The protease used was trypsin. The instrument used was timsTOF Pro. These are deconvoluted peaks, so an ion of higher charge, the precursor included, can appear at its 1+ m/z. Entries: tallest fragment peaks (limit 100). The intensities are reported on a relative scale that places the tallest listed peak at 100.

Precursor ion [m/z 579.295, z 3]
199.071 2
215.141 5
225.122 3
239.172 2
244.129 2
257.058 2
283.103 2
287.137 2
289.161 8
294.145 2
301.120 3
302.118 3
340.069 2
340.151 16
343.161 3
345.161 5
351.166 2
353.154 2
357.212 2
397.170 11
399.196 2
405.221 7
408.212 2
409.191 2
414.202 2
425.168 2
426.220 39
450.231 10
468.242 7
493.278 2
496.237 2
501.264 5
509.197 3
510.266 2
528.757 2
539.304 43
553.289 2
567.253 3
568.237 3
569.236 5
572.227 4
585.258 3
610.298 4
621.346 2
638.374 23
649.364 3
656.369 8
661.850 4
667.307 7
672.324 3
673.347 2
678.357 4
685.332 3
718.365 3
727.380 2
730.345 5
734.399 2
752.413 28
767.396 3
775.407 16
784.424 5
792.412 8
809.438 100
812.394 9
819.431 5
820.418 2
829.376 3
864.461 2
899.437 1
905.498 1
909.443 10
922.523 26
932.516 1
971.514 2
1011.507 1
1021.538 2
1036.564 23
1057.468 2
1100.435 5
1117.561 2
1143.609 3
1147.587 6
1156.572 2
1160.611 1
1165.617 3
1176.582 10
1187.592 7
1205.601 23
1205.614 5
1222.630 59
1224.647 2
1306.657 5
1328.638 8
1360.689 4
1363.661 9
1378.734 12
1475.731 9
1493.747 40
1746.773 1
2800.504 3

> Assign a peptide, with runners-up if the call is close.
ELDGVGENLGNVIHNR
Match confidence: 0.99
Alternative assignments: none in contention

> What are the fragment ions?
215.141 = a2, 225.122 = b2-H2O, 289.161 = y2, 340.151 = b3-H2O, 343.161 = int(GVGE), 397.170 = b4-H2O, 399.196 = int(NLGN), 405.221 = y7++, 408.212 = y3-H2O, 409.191 = y3-NH3, 426.220 = y3, 496.237 = b5-H2O, 539.304 = y4, 621.346 = y5-NH3, 638.374 = y5, 752.413 = y6, 792.412 = y7-NH3, 809.438 = y7, 905.498 = y8-NH3, 922.523 = y8, 1036.564 = y9, 1147.587 = y10-H2O, 1165.617 = y10, 1205.601 = y11-NH3, 1222.630 = y11, 1475.731 = y14-H2O, 1493.747 = y14

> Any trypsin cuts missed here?
No site was missed.

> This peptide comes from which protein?
Prominin-2 (Prom2, Q3UUY6), residues 225 to 240.